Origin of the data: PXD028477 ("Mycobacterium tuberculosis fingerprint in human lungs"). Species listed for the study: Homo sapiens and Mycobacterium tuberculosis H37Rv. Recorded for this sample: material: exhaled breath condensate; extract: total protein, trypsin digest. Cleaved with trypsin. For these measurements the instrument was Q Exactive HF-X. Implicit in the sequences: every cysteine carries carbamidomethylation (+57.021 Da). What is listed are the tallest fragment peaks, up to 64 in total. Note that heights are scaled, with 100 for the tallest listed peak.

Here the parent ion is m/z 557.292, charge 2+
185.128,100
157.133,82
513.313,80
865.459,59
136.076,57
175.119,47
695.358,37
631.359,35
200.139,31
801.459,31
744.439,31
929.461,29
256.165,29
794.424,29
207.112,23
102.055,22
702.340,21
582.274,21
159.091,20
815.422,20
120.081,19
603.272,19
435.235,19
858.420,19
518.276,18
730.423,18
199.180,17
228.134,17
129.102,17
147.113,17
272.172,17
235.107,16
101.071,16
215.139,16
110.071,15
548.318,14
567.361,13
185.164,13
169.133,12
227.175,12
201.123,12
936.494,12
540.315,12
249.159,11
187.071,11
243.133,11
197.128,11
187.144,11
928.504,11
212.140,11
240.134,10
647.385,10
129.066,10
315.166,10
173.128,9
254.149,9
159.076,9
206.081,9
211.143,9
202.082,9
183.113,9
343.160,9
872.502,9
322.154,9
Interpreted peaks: 175.119 (y1), 322.154 (y2), 435.235 (y3), 582.274 (y4), 695.358 (y5), 858.420 (y6), 929.461 (y7), 185.128 (b2), 256.165 (b3), 518.276 (y4-CH4SO), 631.359 (y5-CH4SO), 794.424 (y6-CH4SO), 865.459 (y7-CH4SO), 936.494 (y8-CH4SO), 157.133 (a2), 136.076 (Y immonium)
Leading candidate: LAAYLM[Oxidation]LM[Oxidation]R, secure, 99%
PTMs: oxidation on M6 and oxidation on M8
Theoretical neutral mass: 1112.5722 Da
Matched intensity: 44%
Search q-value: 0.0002
From protein: Apolipoprotein B-100 (APOB, P04114)
Protein positions: 559-567
Organism: Homo sapiens
Residues the ladder does not order: L1-A2